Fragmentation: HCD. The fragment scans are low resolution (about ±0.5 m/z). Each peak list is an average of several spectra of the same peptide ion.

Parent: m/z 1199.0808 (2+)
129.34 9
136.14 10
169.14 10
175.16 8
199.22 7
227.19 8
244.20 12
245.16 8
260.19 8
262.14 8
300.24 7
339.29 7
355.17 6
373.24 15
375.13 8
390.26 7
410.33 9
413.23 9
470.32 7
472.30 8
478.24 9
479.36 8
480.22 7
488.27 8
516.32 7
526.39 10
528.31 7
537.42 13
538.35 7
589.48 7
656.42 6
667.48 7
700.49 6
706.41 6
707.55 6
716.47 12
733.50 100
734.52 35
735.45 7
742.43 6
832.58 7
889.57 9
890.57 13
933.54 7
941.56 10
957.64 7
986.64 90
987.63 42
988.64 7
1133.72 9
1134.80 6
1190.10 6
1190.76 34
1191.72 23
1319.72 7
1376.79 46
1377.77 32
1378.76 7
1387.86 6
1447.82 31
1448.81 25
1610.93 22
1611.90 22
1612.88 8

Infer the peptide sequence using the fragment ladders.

The precursor ion at m/z 1199.0808 carries charge 2+, so its neutral mass is 2396.147 Da.

In the y series, reading runs from the C-terminus and begins at water plus a proton (19.018):
y1 175.16: +156.14 = R
y2 262.14: +86.98 = S
y3 390.26: +128.12 = K/Q
y4 537.42: +147.16 = F
y6 733.50: +196.08 = possibly P + V (order not shown)
y7 832.58: +99.08 = V
y8 889.57: +56.99 = G
y9 986.64: +97.07 = P
y10 1133.72: +147.08 = F
y11 1190.76: +57.04 = G
y12 1319.72: +128.96 = E
y13 1376.79: +57.07 = G
y14 1447.82: +71.03 = A
y15 1610.93: +163.11 = Y
Last y -> MH+ (whole peptide): 786.22 = an unresolved gap

b-ion series, N-terminus onward, starting at 1.007 (a proton):
b? 373.24: +372.23 = a gap consistent with W + W
b? 488.27: +115.03 = D

b 488.27 plus y 1610.93 differs from the neutral mass plus two protons by 298.96 = possibly L/I + W (order not shown)

Result: (372.23 Da)D(298.96 Da)YAGEGFPGV(196.08 Da)F(K/Q)SR, incomplete where a mass is shown.

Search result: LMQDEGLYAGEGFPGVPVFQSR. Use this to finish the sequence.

372.23: LMQ, 372.183 by calculation
298.96: EGL, 299.148 by calculation
196.08: PV, 196.121 by calculation
The whole peptide comes to 2396.147 Da, against 2396.147 measured.

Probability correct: 0.99
Marked peaks:
733.50 y6
986.64 y9
1376.79 y13
987.63 y9 13C
734.52 y6 13C
1190.76 y11
1377.77 y13 13C
1447.82 y14
1448.81 y14 13C
1191.72 y11 13C
1611.90 y15 13C
1610.93 y15
373.24 b3
537.42 y4
716.47 y6-NH3
244.20 y2-H2O
136.14 imm(Y)
889.57 y8
1133.72 y10
175.16 y1
262.14 y2
227.19 b2-H2O
488.27 b4
933.54 b8-NH3
832.58 y7
1319.72 y12
589.48 a5
390.26 y3
470.32 b4-H2O
1134.80 y10 13C
656.42 b6-H2O
355.17 b3-H2O
1190.10 prec-H2O++